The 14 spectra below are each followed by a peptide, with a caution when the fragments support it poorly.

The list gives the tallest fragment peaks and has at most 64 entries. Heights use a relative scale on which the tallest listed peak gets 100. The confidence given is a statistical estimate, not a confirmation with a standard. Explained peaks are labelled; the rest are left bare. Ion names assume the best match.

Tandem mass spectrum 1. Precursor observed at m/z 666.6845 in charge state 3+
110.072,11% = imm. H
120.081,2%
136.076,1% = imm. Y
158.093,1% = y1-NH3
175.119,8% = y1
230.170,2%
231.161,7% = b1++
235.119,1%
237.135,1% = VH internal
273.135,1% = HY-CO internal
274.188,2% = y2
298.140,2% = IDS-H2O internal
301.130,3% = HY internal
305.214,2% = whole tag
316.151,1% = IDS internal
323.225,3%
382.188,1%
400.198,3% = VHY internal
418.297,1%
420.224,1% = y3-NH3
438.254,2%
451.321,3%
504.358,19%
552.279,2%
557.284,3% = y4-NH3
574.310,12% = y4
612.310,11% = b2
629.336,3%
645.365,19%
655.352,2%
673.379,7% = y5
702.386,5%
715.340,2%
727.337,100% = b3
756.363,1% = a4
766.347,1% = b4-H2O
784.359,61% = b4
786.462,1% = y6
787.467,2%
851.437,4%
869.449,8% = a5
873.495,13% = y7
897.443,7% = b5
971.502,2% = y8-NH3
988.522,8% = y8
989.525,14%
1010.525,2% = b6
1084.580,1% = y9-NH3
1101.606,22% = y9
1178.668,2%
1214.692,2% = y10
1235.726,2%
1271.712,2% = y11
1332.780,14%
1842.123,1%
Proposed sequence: [+304.2071]-RC[+47.9847]DGLIDSLVHYVR
Confidence: 40%
Observed mass: 1997.032 Da

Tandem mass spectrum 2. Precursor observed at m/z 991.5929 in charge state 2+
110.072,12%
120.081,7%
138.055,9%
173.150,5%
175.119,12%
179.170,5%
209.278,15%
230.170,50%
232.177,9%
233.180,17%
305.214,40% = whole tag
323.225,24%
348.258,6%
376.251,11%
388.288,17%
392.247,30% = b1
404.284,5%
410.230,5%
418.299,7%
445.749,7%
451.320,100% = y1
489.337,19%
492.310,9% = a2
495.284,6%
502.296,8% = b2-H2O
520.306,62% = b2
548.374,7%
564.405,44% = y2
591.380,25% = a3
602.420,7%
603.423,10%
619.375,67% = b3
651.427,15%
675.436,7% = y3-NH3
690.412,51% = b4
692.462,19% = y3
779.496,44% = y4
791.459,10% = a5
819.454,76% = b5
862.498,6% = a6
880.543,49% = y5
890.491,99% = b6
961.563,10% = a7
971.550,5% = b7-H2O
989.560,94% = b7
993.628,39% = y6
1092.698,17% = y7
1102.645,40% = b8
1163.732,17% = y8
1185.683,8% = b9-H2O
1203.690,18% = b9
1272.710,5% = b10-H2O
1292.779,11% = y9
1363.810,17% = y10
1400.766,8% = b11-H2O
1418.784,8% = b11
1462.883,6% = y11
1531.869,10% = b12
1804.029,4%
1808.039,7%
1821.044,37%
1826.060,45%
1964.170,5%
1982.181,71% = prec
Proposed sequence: (+304.21)-SQVAEAVLTSQLK(+304.21)
Confidence: 99%
Species: Homo sapiens
Observed mass: 1981.171 Da

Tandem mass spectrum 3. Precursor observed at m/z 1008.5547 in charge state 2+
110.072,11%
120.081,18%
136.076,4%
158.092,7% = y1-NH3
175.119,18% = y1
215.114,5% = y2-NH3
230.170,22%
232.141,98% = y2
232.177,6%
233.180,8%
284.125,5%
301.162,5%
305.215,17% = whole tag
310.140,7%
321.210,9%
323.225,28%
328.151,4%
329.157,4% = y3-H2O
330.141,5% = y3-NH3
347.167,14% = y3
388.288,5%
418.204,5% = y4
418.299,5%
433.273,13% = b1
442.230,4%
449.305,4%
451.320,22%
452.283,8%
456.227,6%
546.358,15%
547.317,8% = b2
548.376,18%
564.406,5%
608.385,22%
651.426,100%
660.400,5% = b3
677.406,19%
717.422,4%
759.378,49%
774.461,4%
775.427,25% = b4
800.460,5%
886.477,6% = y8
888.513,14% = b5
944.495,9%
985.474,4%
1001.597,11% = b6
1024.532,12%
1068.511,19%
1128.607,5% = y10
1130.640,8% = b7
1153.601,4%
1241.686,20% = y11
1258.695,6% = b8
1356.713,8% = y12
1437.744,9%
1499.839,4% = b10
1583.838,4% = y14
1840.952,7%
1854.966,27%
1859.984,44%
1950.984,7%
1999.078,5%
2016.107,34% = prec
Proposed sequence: (+304.21)-QNLDLLEQLQVAN(+0.98)GR
Confidence: 99%
Species: Homo sapiens
Observed mass: 2015.095 Da

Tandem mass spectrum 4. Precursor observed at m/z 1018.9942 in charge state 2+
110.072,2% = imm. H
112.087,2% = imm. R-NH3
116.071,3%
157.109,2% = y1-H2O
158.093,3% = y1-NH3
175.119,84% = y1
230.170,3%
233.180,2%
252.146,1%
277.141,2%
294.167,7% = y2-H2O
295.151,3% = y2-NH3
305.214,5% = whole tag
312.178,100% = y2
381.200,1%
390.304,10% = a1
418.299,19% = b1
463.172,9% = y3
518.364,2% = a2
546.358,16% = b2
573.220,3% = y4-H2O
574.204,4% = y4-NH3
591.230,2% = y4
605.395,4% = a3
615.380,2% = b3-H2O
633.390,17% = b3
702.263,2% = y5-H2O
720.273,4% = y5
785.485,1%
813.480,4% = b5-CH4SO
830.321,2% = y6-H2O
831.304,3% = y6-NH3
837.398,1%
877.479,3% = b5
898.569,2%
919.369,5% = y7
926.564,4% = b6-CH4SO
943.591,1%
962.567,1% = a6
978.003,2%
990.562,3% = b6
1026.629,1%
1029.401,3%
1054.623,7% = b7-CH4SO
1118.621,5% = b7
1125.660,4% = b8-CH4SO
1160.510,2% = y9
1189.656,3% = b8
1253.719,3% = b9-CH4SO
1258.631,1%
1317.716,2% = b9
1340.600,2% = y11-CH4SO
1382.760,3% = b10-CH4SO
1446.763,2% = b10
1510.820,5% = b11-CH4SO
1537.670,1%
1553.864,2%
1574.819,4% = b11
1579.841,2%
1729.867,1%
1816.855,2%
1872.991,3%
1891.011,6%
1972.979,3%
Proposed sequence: [+304.2071]-IQSPM[+15.9949]LQAQEQC[+47.9847]HR
Confidence: 35%
Observed mass: 2035.974 Da

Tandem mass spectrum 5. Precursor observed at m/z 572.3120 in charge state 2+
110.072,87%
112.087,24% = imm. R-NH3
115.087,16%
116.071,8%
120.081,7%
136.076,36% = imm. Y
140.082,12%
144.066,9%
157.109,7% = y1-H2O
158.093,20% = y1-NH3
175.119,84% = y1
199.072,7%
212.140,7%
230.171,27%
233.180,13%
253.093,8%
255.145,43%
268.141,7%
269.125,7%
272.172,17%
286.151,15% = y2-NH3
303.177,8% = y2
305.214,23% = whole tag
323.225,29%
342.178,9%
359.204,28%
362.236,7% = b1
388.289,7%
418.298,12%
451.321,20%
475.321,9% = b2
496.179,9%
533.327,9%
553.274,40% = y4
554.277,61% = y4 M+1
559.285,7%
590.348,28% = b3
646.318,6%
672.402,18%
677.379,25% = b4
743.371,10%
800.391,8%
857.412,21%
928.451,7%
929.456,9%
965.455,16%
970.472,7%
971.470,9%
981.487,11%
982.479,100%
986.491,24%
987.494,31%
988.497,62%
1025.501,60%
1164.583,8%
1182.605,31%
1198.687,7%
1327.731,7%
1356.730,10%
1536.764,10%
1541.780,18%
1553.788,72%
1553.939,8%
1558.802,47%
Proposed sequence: (+304.21)-GLDSYQR with an M+1 precursor
Confidence: 99%
Species: Homo sapiens
Observed mass: 1142.609 Da (M+1 peak)

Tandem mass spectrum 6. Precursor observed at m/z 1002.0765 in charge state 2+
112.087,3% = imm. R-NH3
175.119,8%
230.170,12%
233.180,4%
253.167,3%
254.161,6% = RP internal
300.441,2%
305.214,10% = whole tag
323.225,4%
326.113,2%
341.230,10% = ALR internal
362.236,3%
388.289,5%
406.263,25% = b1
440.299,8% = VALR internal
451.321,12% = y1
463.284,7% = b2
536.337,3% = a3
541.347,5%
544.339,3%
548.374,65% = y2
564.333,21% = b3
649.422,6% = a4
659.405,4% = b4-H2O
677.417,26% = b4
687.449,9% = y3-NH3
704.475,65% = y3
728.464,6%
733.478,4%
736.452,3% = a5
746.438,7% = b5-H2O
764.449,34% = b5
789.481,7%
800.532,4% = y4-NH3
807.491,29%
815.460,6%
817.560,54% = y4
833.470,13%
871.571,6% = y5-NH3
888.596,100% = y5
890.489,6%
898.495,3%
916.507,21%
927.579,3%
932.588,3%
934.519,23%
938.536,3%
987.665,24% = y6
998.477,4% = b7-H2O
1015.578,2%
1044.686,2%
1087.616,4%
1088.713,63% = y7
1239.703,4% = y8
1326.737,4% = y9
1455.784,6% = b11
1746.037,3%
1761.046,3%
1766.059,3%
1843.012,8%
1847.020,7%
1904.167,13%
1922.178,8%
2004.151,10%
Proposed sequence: [+304.2071]-TGTLSC[+47.9847]TVALRPK[+304.2071]
Confidence: 40%
Observed mass: 2002.138 Da

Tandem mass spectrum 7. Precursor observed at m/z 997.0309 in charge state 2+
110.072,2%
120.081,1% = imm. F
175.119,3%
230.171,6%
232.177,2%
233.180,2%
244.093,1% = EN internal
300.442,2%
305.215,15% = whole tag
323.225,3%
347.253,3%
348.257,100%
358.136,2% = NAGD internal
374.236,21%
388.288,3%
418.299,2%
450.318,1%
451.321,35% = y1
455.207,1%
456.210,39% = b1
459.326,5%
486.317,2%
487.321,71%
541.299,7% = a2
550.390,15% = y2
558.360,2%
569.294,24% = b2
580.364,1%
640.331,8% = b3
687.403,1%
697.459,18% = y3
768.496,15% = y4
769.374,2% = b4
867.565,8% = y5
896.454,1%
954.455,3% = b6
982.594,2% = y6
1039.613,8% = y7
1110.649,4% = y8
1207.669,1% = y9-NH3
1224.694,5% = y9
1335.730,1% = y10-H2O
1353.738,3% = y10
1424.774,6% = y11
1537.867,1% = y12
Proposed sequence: [+304.2071]-C[+47.9847]LAENAGDVAFVK[+304.2071]
Confidence: 40%
Observed mass: 1992.047 Da

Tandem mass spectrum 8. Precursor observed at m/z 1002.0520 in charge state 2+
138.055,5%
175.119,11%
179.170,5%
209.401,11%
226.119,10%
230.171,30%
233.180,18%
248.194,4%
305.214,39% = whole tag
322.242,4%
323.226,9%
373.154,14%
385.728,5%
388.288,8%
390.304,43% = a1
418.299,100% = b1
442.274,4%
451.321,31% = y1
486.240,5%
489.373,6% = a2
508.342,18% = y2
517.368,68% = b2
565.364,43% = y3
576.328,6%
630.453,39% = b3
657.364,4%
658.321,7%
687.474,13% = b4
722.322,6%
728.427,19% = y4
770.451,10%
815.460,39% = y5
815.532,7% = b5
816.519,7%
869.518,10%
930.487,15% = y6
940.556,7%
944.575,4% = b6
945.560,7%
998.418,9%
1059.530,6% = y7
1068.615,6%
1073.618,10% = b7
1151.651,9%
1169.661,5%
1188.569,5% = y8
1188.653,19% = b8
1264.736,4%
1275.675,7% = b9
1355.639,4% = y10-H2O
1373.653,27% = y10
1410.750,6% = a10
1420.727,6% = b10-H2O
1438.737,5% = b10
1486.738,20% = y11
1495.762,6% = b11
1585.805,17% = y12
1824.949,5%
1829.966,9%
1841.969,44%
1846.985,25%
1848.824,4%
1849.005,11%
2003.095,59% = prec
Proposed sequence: (+304.21)-IVLGQEQ(+0.98)DSYGGK(+304.21)
Confidence: 99%
Species: Homo sapiens
Observed mass: 2002.089 Da

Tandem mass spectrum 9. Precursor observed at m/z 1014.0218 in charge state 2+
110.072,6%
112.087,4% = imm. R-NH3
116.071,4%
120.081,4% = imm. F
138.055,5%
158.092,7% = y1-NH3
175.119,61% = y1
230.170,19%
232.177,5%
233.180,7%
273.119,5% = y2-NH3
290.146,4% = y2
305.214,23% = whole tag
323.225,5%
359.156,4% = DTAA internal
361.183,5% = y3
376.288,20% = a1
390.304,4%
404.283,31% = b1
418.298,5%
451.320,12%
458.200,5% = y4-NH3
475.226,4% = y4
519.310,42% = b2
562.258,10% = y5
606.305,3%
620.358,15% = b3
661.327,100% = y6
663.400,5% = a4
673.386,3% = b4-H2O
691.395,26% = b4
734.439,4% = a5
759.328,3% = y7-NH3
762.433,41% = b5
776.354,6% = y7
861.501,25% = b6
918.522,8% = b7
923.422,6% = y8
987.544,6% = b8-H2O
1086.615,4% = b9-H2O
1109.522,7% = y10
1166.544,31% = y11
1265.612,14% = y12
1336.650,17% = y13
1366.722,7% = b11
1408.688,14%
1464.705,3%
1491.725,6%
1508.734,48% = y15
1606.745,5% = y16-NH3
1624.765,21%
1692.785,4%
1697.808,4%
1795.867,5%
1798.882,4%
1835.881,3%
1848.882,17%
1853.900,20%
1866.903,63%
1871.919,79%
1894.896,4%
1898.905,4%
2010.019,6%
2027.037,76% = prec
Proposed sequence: (+304.21)-VDTAAVGSVFDVSNADR
Confidence: 99%
Species: Homo sapiens
Observed mass: 2026.029 Da

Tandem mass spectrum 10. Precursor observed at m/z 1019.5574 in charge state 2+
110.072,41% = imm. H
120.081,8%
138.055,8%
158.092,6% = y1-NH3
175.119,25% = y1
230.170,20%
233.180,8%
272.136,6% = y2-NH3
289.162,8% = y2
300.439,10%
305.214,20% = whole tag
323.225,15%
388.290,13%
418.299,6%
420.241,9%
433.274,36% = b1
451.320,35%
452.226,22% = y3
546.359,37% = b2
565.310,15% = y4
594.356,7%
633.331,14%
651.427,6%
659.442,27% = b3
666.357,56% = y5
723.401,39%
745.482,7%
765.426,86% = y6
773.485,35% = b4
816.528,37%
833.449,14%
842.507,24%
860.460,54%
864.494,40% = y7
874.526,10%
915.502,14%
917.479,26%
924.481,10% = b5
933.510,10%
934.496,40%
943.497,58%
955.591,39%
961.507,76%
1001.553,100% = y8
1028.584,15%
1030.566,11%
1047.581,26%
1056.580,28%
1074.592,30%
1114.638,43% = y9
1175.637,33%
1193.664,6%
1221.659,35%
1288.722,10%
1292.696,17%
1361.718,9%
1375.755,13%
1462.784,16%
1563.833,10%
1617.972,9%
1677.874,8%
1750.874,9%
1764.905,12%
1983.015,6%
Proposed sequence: [+304.2071]-QLLNC[+47.9847]LHVVTLYNR
Confidence: 40%
Observed mass: 2037.100 Da

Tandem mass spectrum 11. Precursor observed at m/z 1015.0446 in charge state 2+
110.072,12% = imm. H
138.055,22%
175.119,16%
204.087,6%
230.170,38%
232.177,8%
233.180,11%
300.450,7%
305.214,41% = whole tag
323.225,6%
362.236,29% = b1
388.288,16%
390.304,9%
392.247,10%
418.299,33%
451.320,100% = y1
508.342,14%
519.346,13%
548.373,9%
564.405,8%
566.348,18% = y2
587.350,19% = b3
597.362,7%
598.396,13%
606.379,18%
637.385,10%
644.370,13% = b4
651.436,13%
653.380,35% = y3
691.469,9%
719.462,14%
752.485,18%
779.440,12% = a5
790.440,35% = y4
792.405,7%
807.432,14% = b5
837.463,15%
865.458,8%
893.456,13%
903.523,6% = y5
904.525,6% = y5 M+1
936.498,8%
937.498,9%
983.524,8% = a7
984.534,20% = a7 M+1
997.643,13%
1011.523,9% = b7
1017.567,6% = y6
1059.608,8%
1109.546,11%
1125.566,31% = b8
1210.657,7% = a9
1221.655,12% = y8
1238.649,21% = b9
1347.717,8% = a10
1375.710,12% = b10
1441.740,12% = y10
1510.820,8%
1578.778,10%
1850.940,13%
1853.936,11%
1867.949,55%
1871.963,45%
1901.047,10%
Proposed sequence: (+304.21)-GPQGYGFNLHSDK(+304.21) with an M+1 precursor
Confidence: 99%
Species: Homo sapiens
Observed mass: 2028.075 Da (M+1 peak)

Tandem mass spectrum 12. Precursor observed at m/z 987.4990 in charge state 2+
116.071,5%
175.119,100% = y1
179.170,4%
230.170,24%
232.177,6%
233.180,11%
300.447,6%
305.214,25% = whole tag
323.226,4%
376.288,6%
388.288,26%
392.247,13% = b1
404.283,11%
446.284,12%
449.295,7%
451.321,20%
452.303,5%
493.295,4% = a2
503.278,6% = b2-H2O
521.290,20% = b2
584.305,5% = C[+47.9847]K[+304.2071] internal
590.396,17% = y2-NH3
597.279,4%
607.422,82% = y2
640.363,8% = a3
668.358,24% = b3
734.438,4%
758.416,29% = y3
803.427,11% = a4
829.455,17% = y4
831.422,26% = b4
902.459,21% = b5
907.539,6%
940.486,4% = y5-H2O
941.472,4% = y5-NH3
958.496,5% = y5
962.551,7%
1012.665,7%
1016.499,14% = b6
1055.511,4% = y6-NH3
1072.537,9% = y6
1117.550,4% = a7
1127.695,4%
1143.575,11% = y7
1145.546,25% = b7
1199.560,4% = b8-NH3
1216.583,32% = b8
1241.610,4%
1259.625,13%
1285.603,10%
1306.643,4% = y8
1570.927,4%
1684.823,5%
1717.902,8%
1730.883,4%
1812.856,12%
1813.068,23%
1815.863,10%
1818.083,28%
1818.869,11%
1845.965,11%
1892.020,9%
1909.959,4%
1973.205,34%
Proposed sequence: [+304.2071]-SEFYANEAC[+47.9847]K[+304.2071]R
Confidence: 40%
Observed mass: 1972.983 Da

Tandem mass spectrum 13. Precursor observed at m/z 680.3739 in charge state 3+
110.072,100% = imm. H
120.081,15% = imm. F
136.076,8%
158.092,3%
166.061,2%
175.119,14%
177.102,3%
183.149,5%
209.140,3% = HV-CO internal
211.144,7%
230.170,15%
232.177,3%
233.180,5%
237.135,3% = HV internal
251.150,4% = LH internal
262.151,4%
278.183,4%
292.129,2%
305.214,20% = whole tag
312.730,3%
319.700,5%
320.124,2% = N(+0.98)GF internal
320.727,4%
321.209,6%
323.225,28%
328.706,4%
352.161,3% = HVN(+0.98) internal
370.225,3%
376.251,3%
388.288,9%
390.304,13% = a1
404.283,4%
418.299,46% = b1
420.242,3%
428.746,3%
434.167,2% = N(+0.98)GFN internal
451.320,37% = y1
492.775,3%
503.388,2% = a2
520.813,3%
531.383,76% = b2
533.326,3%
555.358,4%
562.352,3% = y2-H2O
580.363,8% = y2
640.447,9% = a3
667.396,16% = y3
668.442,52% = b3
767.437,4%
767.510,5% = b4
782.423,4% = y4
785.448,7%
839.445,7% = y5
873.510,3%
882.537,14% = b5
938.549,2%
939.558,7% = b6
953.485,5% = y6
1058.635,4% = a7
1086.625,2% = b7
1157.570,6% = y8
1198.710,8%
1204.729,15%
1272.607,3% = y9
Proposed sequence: (+304.21)-ILHVN(+0.98)GFNGDSEK(+304.21)
Confidence: 99%
Species: Homo sapiens
Observed mass: 2038.100 Da

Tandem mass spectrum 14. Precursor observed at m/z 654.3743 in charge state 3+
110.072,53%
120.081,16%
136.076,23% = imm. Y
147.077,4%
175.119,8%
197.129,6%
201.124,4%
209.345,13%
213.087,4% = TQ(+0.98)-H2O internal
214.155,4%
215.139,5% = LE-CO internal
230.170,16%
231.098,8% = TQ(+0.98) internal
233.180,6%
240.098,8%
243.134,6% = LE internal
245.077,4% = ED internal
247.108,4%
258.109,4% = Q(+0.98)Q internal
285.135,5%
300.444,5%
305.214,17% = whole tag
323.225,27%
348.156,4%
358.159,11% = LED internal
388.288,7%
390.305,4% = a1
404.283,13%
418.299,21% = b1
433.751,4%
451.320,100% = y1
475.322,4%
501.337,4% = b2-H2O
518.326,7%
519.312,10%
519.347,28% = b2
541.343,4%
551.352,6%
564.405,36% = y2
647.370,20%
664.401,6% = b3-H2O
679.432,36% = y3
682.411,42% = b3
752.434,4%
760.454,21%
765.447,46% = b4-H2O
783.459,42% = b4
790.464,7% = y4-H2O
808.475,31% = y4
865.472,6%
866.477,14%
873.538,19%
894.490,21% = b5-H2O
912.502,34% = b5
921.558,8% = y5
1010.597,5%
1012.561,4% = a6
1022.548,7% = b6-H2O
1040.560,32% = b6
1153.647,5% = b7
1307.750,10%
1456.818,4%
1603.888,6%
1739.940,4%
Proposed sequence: (+304.21)-LTYTQ(+0.98)QLEDLK(+304.21)
Confidence: 99%
Species: Homo sapiens
Observed mass: 1960.101 Da

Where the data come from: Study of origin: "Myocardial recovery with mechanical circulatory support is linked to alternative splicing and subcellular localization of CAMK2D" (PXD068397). Taxonomy: Homo sapiens. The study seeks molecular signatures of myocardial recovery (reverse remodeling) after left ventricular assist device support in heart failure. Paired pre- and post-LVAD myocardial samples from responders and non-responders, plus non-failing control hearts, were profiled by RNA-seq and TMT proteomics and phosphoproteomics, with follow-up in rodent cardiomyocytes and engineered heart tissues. Protein digestion was performed with trypsin. Source instrument: Q Exactive HF-X. The peak lists were processed by MaxQuant, which moves fragments of known charge to their 1+ m/z.